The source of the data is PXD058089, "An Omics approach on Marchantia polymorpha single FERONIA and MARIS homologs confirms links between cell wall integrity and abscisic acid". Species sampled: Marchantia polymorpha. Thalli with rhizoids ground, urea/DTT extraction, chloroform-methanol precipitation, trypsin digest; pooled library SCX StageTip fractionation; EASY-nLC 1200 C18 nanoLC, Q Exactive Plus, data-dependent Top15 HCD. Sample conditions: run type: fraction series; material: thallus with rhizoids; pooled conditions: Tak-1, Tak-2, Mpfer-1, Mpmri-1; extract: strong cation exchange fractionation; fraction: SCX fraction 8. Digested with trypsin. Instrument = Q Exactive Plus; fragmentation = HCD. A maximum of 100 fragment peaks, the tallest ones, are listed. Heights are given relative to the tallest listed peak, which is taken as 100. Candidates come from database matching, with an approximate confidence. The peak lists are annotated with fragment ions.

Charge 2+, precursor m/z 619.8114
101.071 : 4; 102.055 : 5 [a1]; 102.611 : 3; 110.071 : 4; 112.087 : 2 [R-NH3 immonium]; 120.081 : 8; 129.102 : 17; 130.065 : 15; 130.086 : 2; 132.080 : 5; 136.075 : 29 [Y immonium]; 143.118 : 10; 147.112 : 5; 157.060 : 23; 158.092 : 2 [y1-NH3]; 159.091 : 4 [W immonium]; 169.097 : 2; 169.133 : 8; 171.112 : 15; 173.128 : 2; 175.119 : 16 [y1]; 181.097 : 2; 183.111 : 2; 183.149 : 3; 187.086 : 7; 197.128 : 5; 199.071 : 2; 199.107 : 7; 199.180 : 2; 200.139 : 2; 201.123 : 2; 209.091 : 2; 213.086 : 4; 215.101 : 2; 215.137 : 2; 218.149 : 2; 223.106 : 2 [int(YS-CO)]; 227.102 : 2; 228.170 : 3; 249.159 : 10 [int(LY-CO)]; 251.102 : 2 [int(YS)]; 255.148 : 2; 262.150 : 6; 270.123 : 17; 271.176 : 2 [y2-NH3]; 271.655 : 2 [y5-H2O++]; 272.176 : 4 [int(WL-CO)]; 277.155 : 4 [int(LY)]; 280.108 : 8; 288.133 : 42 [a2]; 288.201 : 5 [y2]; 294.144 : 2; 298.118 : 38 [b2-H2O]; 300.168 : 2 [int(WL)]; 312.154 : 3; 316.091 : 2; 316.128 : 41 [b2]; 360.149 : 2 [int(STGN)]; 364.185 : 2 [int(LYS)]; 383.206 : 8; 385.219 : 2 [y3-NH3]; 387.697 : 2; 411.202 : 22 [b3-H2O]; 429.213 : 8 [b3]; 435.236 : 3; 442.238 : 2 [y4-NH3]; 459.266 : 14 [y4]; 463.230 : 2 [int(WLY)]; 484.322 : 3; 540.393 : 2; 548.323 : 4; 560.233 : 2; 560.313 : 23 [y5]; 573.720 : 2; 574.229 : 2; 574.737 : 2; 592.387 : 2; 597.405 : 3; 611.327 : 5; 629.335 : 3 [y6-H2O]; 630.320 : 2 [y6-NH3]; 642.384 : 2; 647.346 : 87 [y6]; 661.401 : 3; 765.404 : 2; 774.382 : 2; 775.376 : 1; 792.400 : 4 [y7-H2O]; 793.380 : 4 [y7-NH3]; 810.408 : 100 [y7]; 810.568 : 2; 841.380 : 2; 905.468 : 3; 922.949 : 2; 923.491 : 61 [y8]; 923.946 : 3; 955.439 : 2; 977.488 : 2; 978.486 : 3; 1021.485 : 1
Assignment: EWLYSTGNIR
Reliability: confident, 99%
PTMs: none; Molecular formula: C56H83N15O17; Calculated mass: 1237.6091 Da; Backbone bonds with an ion: 7 of 9; Residues whose order the peaks leave open: E1-W2, G7-N8